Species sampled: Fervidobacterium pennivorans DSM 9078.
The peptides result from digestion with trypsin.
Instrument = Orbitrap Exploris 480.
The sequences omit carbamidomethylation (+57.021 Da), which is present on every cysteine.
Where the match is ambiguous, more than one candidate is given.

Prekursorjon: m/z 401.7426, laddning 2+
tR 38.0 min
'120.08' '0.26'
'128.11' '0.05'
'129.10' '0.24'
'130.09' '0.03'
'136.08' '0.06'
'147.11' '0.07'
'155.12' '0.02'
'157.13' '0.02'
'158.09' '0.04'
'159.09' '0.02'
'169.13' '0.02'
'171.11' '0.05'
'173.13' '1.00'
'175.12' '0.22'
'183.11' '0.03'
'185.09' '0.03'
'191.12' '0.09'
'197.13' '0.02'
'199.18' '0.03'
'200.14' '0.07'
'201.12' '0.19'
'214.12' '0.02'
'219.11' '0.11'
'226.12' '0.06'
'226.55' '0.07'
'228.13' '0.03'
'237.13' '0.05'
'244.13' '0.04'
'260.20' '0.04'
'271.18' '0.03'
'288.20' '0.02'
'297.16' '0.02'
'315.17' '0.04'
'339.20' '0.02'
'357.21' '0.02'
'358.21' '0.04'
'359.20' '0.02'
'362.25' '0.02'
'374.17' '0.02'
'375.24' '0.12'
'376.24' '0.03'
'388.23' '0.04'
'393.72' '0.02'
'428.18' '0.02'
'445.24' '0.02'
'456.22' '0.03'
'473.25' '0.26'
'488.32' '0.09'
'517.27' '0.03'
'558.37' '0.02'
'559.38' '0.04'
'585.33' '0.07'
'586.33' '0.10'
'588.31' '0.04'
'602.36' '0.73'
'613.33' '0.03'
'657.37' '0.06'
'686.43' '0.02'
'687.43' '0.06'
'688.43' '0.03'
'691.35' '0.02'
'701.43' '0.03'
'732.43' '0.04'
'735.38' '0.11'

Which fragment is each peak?
158.09 [y1-NH3]; 173.13 [a2]; 175.12 [y1]; 183.11 [b2-H2O]; 200.14 [int NI-CO]; 201.12 [b2]; 214.12 [int VN]; 228.13 [int NI]; 271.18 [y2-NH3]; 288.20 [y2]; 297.16 [b3-H2O]; 315.17 [b3]; 358.21 [y3-NH3]; 375.24 [y3]; 488.32 [y4]; 585.33 [y5-NH3]; 602.36 [y5]; 701.43 [y6]

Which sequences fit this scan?
TVNISLR
Conf.: 0.99

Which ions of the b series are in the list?
b2 and b3.

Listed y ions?
y1, y2, y3, y4, y5 and y6.

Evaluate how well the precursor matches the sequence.
The mass error is -0.3 ppm, as the calculated m/z is 401.7427.